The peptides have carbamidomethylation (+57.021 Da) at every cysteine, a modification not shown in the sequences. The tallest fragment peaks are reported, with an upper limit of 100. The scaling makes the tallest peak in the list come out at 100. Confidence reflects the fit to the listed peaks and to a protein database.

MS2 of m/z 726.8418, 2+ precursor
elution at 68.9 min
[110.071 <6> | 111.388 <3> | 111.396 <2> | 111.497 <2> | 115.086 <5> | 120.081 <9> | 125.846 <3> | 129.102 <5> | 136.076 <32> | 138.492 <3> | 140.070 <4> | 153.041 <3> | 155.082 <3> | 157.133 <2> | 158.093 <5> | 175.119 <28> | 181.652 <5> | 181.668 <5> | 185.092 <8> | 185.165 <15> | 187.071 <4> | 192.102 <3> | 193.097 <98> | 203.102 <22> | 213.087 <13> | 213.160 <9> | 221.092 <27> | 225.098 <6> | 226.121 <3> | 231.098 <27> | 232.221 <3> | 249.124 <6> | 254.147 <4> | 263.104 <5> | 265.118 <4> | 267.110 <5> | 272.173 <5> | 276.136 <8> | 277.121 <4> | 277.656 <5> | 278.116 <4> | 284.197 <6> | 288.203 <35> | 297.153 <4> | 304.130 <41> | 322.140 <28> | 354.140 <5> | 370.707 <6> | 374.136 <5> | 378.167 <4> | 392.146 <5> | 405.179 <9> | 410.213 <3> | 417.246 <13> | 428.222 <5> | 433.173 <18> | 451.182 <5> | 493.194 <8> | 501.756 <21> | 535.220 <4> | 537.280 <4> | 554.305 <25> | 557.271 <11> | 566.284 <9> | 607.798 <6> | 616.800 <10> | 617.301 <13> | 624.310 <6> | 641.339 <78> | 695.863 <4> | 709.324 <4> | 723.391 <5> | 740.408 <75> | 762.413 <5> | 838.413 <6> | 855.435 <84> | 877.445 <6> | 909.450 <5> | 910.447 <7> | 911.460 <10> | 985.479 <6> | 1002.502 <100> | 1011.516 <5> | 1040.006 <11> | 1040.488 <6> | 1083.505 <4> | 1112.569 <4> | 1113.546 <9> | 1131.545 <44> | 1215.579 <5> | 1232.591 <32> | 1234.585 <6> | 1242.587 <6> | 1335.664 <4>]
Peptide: GYTEFDVSHELR
Estimated confidence: secure, 99%
Mods: none | Chemical formula: C64H93N17O22 | Calculated monoisotopic mass: 1451.6681 Da | Error: +0.6 ppm | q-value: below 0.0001 | Protein match: Glutamate decarboxylase (gadB, I6YG46) | Position in protein: 385-396 | Residues the ladder does not order: G1-Y2
Fragment assignments: {"y1": 175.119, "y2": 288.203, "y3": 417.246, "y4": 554.305, "y5": 641.339, "y6": 740.408, "y6 2+": 370.707, "y7": 855.435, "y7 2+": 428.222, "y8": 1002.502, "y8 2+": 501.756, "y9": 1131.545, "y10": 1232.591, "y10 2+": 616.800, "b2": 221.092, "b3": 322.140, "b4": 451.182, "y1-NH3": 158.093, "y4-NH3": 537.280, "y5-NH3": 624.310, "y7-NH3": 838.413, "y8-NH3": 985.479, "y9-H2O 2+": 557.271, "y10-H2O 2+": 607.798, "b3-H2O": 304.130, "b4-H2O": 433.173, "a2": 193.097, "internal-TE-CO": 203.102, "internal-TE-H2O": 213.087, "internal-SH": 225.098, "internal-TE": 231.098, "internal-EF-CO": 249.124, "internal-FD": 263.104, "internal-YT": 265.118, "internal-HE": 267.110, "internal-EF": 277.121, "internal-SHE": 354.140, "internal-EFD-H2O": 374.136, "internal-TEF": 378.167, "internal-EFD": 392.146, "internal-TEFD": 493.194, "Imm-H": 110.071, "Imm-F": 120.081, "Imm-Y": 136.076, "y10 2+ isotope": 617.301}

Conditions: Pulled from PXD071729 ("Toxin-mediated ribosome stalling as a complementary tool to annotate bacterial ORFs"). The sample comes from Mycobacterium tuberculosis H37Rv. Protease: trypsin. Data were collected on Orbitrap Eclipse.